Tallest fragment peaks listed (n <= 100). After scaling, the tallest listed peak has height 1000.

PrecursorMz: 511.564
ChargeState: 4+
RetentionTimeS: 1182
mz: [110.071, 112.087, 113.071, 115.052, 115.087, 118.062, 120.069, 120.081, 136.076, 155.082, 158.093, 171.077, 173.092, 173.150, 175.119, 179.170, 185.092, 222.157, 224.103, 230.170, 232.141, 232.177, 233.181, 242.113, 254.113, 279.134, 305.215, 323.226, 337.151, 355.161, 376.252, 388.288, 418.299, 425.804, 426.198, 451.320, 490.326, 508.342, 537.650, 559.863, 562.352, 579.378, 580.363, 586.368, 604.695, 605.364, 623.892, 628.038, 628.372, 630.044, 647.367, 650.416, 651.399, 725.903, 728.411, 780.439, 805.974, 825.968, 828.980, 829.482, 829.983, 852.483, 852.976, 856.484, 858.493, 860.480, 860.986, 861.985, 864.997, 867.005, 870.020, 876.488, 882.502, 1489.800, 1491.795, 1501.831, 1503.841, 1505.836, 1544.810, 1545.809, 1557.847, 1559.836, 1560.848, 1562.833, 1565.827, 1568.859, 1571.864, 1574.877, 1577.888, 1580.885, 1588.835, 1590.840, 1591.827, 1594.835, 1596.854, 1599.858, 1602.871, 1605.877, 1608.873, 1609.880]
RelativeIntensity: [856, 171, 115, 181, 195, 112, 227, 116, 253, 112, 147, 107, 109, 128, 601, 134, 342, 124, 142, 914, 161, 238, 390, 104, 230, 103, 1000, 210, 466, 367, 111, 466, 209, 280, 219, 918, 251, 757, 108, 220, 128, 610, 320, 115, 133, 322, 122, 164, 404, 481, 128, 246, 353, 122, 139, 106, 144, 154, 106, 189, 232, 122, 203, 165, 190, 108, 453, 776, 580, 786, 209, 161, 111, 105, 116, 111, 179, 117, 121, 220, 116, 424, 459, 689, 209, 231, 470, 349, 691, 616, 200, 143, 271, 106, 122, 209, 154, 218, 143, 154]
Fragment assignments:
451.32,y1
580.36,y2
651.40,y3
780.44,y4
418.30,b1
425.80,b2(2+)
490.33,b3(2+)
562.35,y2-H2O
559.86,b4-NH3(2+)
623.89,b5-NH3(2+)
112.09,R-NH3 immonium
305.22,tag ion
Rank 1: [TMTpro]-LK[TMTpro]ERQEAEK[TMTpro]
Match confidence: 0.90
Chemical formula: C71[13C]21H158N18[15N]6O26
Monoisotopic mass: 2042.2306 Da
Cleavages seen: 7 of 8
Protein: U2 small nuclear ribonucleoprotein A' (SNRPA1, P09661)
Organism: Homo sapiens
Precursor neutral mass: 2042.227 Da
Stretches of unproven order: R4-Q5

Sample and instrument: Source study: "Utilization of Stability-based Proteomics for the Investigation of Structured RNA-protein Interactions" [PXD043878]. This one is from Homo sapiens. Proteins were proteolysed with trypsin. Fragmentation: HCD; instrument: Orbitrap Exploris 480.